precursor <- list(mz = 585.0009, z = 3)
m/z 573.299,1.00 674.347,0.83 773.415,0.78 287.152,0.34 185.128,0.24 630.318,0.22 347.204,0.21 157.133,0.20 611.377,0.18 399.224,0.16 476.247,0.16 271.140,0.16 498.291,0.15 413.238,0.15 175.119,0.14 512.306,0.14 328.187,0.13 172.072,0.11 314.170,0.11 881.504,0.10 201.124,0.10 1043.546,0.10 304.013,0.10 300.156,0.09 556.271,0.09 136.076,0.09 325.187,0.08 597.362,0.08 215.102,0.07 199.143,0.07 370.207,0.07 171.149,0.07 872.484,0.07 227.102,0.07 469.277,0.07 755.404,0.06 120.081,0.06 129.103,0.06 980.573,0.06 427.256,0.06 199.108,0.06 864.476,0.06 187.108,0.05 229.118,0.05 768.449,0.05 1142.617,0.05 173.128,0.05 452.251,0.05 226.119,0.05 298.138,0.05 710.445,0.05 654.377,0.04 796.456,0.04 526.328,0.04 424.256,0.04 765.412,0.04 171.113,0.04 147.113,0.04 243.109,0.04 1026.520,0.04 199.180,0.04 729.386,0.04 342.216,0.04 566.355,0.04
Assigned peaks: y1 +R (175.119); y3 +AT (347.204); y4 +E (476.247); y5 +P (573.299); y5²⁺ (287.152); y6 +T (674.347); y7 +V (773.415); y8 +V (872.484); y10 +GN (1043.546); y11 +V (1142.617); b2 +LA (185.128); b4 +ID (413.238); b5 +V (512.306); b6 +V (611.377); b7 +V (710.445); b9 +GN (881.504); b10 +V (980.573); y5-NH3 (556.271); y7-H2O (755.404); y10-NH3 (1026.520); b9-NH3 (864.476); a2 (157.133); internal TP-CO (171.113); internal VV-CO (171.149); internal GN (172.072); internal VT-CO (173.128); internal DV-CO (187.108); internal TP (199.108); internal VV (199.143); internal VT (201.124); internal DV (215.102); internal PE (227.102); internal ID (229.118); internal VGN (271.140); internal PEA (298.138); internal AID (300.156); internal DVV (314.170); internal IDV (328.187); internal VVGN (370.207); internal AIDV (399.224); internal IDVV (427.256)
Call: LAIDVVVGNVVTPEATR (99%)
Mods: none
Formula: C77H133N21O25
Calculated mass: 1751.9781 Da
Precursor error: +1.6 ppm
Matched intensity: 81%
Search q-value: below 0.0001
Source protein: Inosine-5'-monophosphate dehydrogenase (guaB, A0AAI8ML05)
Residues whose order the peaks leave open: L1-A2, I3-D4, G8-N9, A15-T16

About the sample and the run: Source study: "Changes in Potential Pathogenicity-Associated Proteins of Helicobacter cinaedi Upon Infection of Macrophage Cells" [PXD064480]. Sample organism: Helicobacter cinaedi CCUG 18818 = ATCC BAA-847. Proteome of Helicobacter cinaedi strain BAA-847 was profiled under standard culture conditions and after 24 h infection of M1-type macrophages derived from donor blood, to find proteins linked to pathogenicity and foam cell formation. Conditions of this sample: strain: ATCC BAA-847. Cleavage enzyme: trypsin. Tandem mass spectra were obtained on Q Exactive HF.